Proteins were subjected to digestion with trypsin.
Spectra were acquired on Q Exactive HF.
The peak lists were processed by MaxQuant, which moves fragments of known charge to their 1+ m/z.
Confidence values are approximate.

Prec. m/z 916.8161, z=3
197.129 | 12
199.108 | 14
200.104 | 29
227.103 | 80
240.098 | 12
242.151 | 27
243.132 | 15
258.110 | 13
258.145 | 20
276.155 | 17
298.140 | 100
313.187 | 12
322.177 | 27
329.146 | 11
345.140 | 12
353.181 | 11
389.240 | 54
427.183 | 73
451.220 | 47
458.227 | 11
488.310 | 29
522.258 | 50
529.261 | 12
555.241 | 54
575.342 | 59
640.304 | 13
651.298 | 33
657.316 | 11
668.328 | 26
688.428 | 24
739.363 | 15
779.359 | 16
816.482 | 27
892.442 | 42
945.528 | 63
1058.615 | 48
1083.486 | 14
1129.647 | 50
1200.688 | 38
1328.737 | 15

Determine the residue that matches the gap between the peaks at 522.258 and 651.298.
gap=129.040; residue=glutamate (E); residue mass=129.043

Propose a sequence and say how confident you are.
[Gln->pyro-Glu]-QLPEAEQLAQTDIQAAIEQLSVLEK [99%]

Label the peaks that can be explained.
a2 (197.13); int PE-CO (199.11); int AQ (200.10); int PE (227.10); int EQ-H2O (240.10); int QL (242.15); int IE (243.13); int EQ (258.11); y2-H2O (258.15); y2 (276.16); int PEA (298.14); int QLA (313.19); b3 (322.18); int AEQ (329.15); int QTD (345.14); y3 (389.24); int PEAE (427.18); b4 (451.22); int QTDI (458.23); y4 (488.31); b5 (522.26); int PEAEQ (555.24); y5 (575.34); b6 (651.30); int PEAEQL (668.33); y6 (688.43); b7 (779.36); y7 (816.48); b8 (892.44); y8 (945.53); y9 (1058.62); y10 (1129.65); y11 (1200.69); y12 (1328.74)